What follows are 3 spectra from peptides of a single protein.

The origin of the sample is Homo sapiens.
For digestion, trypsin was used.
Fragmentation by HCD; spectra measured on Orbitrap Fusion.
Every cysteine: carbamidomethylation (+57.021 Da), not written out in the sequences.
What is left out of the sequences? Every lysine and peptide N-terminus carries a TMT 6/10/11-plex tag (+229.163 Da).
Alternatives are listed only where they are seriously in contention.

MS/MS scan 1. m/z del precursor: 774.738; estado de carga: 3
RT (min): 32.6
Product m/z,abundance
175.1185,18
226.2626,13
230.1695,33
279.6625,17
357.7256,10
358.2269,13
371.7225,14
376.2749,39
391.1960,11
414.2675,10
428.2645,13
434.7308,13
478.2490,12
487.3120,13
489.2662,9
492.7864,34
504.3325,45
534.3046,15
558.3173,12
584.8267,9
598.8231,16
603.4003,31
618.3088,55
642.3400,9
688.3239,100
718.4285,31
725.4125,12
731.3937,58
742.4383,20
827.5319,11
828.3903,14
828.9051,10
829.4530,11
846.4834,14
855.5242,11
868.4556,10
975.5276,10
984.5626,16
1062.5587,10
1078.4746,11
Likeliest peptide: RGDALIEM(ox)ESEQDVQK
Certainty: almost certain
Close rivals: nothing close
Labelled peaks:
* 376.2749 = y1
* 504.3325 = y2
* 603.4003 = y3
* 718.4285 = y4
* 846.4834 = y5
* 975.5276 = y6
* 1062.5587 = y7
* 558.3173 = b3
* 279.6625 = b3^2
* 742.4383 = b5
* 371.7225 = b5^2
* 855.5242 = b6
* 428.2645 = b6^2
* 984.5626 = b7
* 492.7864 = b7^2
* 829.4530 = y5-NH3
* 725.4125 = b5-NH3
* 827.5319 = a6
* 230.1695 = whole tag

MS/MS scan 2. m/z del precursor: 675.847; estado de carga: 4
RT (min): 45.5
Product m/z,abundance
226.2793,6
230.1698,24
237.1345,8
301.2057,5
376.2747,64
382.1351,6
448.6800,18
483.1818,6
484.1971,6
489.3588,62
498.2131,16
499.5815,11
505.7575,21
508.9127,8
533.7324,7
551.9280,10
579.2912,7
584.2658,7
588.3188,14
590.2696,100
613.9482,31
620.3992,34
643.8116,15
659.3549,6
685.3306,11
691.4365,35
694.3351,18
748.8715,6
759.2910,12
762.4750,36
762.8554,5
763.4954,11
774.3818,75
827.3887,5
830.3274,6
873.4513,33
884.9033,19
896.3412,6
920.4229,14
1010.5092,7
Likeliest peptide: ATGEADVHFETHEDAVAAMLK
Certainty: almost certain
Close rivals: nothing close
Labelled peaks:
* 376.2747 = y1
* 489.3588 = y2
* 620.3992 = y3
* 691.4365 = y4
* 762.4750 = y5
* 301.2057 = b1
* 588.3188 = b4
* 659.3549 = b5
* 774.3818 = b6
* 873.4513 = b7
* 1010.5092 = b8
* 505.7575 = b8^2
* 579.2912 = b9^2
* 643.8116 = b10^2
* 694.3351 = b11^2
* 508.9127 = b12^3
* 827.3887 = b13^2
* 551.9280 = b13^3
* 884.9033 = b14^2
* 590.2696 = b14^3
* 920.4229 = b15^2
* 613.9482 = b15^3
* 685.3306 = b11-H2O^2
* 237.1345 = internal VH
* 382.1351 = internal HED
* 483.1818 = internal THED
* 230.1698 = whole tag

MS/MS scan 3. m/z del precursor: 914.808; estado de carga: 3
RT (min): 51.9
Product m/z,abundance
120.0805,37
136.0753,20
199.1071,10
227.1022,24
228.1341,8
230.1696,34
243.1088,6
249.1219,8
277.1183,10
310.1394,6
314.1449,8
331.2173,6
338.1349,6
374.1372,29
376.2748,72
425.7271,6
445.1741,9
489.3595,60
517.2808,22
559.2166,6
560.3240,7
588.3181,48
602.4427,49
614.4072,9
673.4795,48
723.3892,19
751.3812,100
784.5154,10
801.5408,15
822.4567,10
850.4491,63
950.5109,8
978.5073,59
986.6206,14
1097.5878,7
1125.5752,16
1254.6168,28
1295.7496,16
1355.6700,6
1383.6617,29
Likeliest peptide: TGEAYVQFEEPEM(ox)ANQALLK
Certainty: almost certain
Close rivals: nothing close
Labelled peaks:
* 376.2748 = y1
* 489.3595 = y2
* 602.4427 = y3
* 673.4795 = y4
* 801.5408 = y5
* 986.6206 = y7
* 331.2173 = b1
* 517.2808 = b3
* 588.3181 = b4
* 751.3812 = b5
* 850.4491 = b6
* 978.5073 = b7
* 1125.5752 = b8
* 1254.6168 = b9
* 1383.6617 = b10
* 784.5154 = y5-NH3
* 1295.7496 = y10-CH4SO
* 560.3240 = a4
* 723.3892 = a5
* 822.4567 = a6
* 950.5109 = a7
* 1097.5878 = a8
* 1355.6700 = a10
* 199.1071 = internal EP-CO
* 227.1022 = internal EP
* 228.1341 = internal VQ
* 243.1088 = internal NQ
* 249.1219 = internal FE-CO
* 277.1183 = internal FE
* 314.1449 = internal ANQ
* 374.1372 = internal PEM(ox)
* 445.1741 = internal PEM(ox)A
* 559.2166 = internal PEM(ox)AN
* 120.0805 = F immonium
* 136.0753 = Y immonium
* 230.1696 = whole tag

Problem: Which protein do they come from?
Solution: G-rich sequence factor 1 (GRSF1, Q12849).

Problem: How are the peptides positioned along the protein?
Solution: RGDALIEMESEQDVQK (193-208), TGEAYVQFEEPEMANQALLK (290-309), ATGEADVHFETHEDAVAAMLK (439-459).

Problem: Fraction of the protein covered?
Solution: Coverage by residue: 57 of 480 (12%).